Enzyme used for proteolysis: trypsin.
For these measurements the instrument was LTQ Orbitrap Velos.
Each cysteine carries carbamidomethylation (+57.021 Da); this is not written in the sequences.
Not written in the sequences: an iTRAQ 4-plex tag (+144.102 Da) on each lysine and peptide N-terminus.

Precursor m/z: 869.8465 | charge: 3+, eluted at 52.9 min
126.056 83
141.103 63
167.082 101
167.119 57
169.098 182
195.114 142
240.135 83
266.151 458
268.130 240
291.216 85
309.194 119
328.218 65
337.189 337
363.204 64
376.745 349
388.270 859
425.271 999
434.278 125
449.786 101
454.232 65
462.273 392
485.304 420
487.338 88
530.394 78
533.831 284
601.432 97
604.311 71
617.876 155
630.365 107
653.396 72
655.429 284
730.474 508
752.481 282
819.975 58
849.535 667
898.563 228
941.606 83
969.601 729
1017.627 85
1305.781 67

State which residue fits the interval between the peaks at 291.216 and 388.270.
Observed difference: 97.054. Matching residue: proline (P). Residue mass: 97.053.

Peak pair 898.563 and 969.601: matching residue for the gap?
The observed gap, 71.038, agrees with the residue mass of alanine (A), 71.037.

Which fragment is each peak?
291.216: y1+
388.270: y2+
487.338: y3+
655.429: y5+
328.218: y5++
752.481: y6+
376.745: y6++
849.535: y7+
425.271: y7++
1017.627: y9+
819.975: y16++
530.394: b2+
601.432: b3+
730.474: b4+
898.563: b6+
449.786: b6++
969.601: b7+
485.304: b7++
533.831: b8++
617.876: b10++
1305.781: b11+
653.396: b11++
941.606: a7+
141.103: internal PA-CO
167.119: internal PP-CO
169.098: internal PA
195.114: internal PP
240.135: internal PAA
266.151: internal APP
337.189: internal PAAP
363.204: internal PAPP
454.232: internal PSTPA
462.273: internal PPPAV

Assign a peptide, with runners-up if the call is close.
1. LKAEPAAPPAAPSTPAPPPAVPK [99%]

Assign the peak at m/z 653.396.
m/z 653.396 is due to b11++, that is, the first 11 residues (LKAEPAAPPAA), charge 2+.

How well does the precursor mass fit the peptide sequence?
The calculated m/z equals 869.8460; accordingly, the error equals +0.6 ppm.

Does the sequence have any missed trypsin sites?
1 skipped, after K2.